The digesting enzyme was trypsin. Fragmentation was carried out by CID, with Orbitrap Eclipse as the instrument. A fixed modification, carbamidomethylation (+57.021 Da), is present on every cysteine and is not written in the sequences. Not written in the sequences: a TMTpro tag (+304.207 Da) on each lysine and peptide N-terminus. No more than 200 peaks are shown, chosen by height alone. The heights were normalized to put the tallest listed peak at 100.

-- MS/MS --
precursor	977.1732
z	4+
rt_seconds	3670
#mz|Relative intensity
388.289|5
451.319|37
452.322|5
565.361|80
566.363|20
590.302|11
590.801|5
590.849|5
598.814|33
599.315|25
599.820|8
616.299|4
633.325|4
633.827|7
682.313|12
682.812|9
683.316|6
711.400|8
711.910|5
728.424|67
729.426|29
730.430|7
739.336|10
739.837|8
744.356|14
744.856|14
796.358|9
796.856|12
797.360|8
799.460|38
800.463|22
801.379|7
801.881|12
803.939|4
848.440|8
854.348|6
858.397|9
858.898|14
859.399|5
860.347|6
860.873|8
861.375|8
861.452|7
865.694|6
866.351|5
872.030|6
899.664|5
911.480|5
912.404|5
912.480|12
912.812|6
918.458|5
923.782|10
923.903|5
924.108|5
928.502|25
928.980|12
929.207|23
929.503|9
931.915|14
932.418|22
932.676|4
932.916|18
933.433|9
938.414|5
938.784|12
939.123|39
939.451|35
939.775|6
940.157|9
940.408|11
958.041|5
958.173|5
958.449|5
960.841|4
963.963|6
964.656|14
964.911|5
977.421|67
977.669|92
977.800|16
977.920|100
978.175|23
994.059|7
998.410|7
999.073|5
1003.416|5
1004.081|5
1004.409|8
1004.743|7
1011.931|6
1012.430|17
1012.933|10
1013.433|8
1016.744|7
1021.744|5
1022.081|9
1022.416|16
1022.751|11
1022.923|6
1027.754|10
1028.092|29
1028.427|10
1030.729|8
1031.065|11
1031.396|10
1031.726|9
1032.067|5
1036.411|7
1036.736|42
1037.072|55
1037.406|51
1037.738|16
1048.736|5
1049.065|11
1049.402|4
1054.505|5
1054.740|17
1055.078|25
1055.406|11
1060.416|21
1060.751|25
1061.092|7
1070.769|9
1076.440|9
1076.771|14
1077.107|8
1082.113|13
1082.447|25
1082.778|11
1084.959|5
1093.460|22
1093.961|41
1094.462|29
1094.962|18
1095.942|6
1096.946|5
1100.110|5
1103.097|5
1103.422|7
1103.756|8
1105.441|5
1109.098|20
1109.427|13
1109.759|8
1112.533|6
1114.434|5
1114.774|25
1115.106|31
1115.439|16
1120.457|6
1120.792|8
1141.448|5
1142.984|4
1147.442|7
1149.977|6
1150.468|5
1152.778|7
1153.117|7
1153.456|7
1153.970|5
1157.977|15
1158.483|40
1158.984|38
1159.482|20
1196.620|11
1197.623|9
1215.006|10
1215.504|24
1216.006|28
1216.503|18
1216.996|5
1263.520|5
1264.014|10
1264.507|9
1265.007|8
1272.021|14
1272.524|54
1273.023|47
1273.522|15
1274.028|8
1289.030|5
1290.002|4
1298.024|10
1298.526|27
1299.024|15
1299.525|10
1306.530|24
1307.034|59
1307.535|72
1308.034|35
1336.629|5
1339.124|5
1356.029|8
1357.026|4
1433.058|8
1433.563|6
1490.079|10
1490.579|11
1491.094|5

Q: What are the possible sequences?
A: {"GPSEYSEYNRNNM[Oxidation]CYENNS[Phospho]PGNEAYNK": 0.98}

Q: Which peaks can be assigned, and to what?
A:
451.319  y1
565.361  y2
728.424  y3
799.460  y4
928.502  y5
1196.620  y8
598.814  y8^2+
682.313  y9^2+
739.336  y10^2+
796.358  y11^2+
860.873  y12^2+
1095.942  y15^2+
1054.505  b7
744.356  b10^2+
801.379  b11^2+
858.397  b12^2+
931.915  b13^2+
1011.931  b14^2+
1093.460  b15^2+
1157.977  b16^2+
1215.006  b17^2+
1272.021  b18^2+
711.400  y3-NH3
911.480  y5-NH3
590.302  y8-NH3^2+
633.325  y9-H3PO4^2+
1003.416  b14-NH3^2+
1084.959  b15-NH3^2+
1263.520  b18-NH3^2+
1306.530  b19-H3PO4^2+
452.322  y1 isotope
566.363  y2 isotope
590.801  y8-NH3^2+ isotope
599.315  y8^2+ isotope
599.820  y8^2+ 2nd isotope
682.812  y9^2+ isotope
683.316  y9^2+ 2nd isotope
729.426  y3 isotope
730.430  y3 2nd isotope
739.837  y10^2+ isotope
744.856  b10^2+ isotope
796.856  y11^2+ isotope
797.360  y11^2+ 2nd isotope
800.463  y4 isotope
801.881  b11^2+ isotope
858.898  b12^2+ isotope
859.399  b12^2+ 2nd isotope
861.375  y12^2+ isotope
929.503  y5 isotope
932.418  b13^2+ isotope
932.916  b13^2+ 2nd isotope
1093.961  b15^2+ isotope
1094.462  b15^2+ 2nd isotope
1094.962  b15^2+ 3rd isotope
1158.483  b16^2+ isotope
1158.984  b16^2+ 2nd isotope
1159.482  b16^2+ 3rd isotope
1197.623  y8 isotope
1215.504  b17^2+ isotope
1216.006  b17^2+ 2nd isotope
1216.503  b17^2+ 3rd isotope
1264.014  b18-NH3^2+ isotope
1264.507  b18-NH3^2+ 2nd isotope
1265.007  b18-NH3^2+ 3rd isotope
1307.034  b19-H3PO4^2+ isotope
1307.535  b19-H3PO4^2+ 2nd isotope
1308.034  b19-H3PO4^2+ 3rd isotope

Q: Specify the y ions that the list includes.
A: y1, y2, y3, y4, y5, y8, y9, y10, y11, y12 and y15.

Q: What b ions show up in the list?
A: b7, b10, b11, b12, b13, b14, b15, b16, b17 and b18.